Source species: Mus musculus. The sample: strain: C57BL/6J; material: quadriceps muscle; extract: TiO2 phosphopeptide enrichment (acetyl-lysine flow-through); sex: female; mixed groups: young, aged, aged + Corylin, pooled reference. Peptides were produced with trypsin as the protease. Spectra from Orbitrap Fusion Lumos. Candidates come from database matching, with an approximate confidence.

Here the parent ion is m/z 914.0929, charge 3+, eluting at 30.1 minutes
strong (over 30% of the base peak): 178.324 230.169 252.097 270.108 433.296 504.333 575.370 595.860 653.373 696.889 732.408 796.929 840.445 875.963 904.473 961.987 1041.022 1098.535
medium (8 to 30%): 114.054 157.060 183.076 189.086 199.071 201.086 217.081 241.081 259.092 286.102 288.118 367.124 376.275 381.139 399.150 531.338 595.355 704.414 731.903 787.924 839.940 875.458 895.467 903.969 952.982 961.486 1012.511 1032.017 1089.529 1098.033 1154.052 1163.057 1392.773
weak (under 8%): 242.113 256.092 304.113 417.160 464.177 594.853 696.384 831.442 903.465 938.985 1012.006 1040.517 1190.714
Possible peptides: {"(ac)-ASSEEDGTNGASEASDEK(tmt)EAAGK(tmt)": "99%"}
Modifications: acetylation on the N-terminus, a TMT 6/10/11-plex tag on K18 and a TMT 6/10/11-plex tag on K23
Calculated monoisotopic mass: 2739.2725 Da
Mass error: -5.7 ppm
Share of listed intensity explained: 69%
Bond coverage: 20 of 22
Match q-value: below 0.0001
Source protein: Very-long-chain (3R)-3-hydroxyacyl-CoA dehydratase 1 (Hacd1, Q9QY80)
Protein positions: 35-57
Order not shown by the fragments: D6-T8
Interpreted peaks: 114.054 b1 | 183.076 b2-18 | 189.086 int(SE-28) | 199.071 int(SE-18) | 201.086 b2 | 217.081 int(SE) | 230.169 intact tag | 241.081 int(EE-18) | 259.092 int(EE) | 270.108 b3-18 | 286.102 int(SSE-18) | 288.118 b3 | 304.113 int(SSE) | 376.275 y1 | 399.150 b4-18 | 417.160 b4 | 433.296 y2 | 504.333 y3 | 531.338 y6^2+ | 575.370 y4 | 595.860 y7^2+ | 653.373 y8^2+ | 696.889 y9^2+ | 704.414 y5 | 732.408 y10^2+ | 787.924 y11-18^2+ | 796.929 y11^2+ | 831.442 y12-18^2+ | 840.445 y12^2+ | 875.963 y13^2+ | 895.467 y14-18^2+ | 904.473 y14^2+ | 952.982 y15-17^2+ | 961.486 y15^2+ | 1032.017 y17-17^2+ | 1089.529 y18-17^2+ | 1098.033 y18^2+ | 1154.052 y19-17^2+ | 1190.714 y7 | 1392.773 y9